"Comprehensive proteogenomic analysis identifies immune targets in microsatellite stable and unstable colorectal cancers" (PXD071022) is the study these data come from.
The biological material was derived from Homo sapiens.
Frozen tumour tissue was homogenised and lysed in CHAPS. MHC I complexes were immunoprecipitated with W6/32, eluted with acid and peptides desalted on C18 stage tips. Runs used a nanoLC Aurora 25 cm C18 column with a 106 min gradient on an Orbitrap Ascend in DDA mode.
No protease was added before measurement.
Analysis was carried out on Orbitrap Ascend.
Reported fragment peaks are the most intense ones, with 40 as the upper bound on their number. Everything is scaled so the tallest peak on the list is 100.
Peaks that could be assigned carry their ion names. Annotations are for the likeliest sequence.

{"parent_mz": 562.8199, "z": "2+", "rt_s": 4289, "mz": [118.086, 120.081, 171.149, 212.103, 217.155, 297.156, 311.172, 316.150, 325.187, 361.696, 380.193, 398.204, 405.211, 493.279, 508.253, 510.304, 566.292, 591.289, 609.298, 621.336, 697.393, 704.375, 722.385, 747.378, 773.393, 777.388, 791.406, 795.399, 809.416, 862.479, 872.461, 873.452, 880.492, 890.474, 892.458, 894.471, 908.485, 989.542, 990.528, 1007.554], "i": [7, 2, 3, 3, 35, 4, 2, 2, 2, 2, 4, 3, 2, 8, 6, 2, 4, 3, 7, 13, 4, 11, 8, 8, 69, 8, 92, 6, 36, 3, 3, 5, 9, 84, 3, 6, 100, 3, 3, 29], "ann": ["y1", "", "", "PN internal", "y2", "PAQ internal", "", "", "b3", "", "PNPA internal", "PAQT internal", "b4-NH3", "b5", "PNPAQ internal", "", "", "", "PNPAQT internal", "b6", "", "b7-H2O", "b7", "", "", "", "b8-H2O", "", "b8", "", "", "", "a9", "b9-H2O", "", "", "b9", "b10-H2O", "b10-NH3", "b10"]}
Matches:
* IPNPAQTSVVV [probable]
PTMs: none | Molecular formula: C50H85N13O16 | Calculated mass: 1123.6237 Da | Precursor error: +1.4 ppm | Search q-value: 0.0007 | Organism: Homo sapiens | Observed mass: 1123.625 Da